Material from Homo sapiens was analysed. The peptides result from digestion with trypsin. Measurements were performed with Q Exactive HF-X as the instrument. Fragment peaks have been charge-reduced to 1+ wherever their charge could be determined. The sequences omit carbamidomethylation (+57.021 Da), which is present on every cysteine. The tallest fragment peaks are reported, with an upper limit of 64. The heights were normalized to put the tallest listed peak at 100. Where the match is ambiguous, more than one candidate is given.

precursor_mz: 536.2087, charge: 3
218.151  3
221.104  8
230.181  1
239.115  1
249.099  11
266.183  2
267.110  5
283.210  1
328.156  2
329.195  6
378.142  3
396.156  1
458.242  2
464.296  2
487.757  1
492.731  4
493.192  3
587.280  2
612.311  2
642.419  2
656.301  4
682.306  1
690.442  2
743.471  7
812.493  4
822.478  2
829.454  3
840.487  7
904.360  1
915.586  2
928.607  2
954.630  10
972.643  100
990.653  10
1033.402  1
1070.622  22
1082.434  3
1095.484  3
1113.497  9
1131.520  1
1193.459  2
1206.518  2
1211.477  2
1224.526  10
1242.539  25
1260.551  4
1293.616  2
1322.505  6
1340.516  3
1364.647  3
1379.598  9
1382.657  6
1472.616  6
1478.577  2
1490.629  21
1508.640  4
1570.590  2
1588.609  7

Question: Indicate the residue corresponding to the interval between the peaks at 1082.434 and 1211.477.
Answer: The spacing comes out at 129.043. That corresponds to glutamate (E), residue mass 129.043.

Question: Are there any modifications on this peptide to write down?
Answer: Yes, the peptide is modified: phosphorylation on S8.

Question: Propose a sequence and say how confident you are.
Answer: EHEEGRDS(ph)EEGPR
Certainty: 99%
Lower-ranked matches: n/a

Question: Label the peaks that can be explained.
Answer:
1242.54	y(11)-H3PO4+
249.10	b(2)-H2O+
1113.50	y(10)-H3PO4+
1379.60	y(12)-H3PO4+
1322.51	y(11)-H2O+
329.20	y(3)+
267.11	b(2)+
492.73	y(9)-H3PO4++
656.30	y(6)-H3PO4+
378.14	b(3)-H2O+
1082.43	y(9)+
1340.52	y(11)+
458.24	y(4)+
1193.46	y(10)-H2O+
587.28	y(5)+
1211.48	y(10)+
239.12	a(2)+
396.16	b(3)+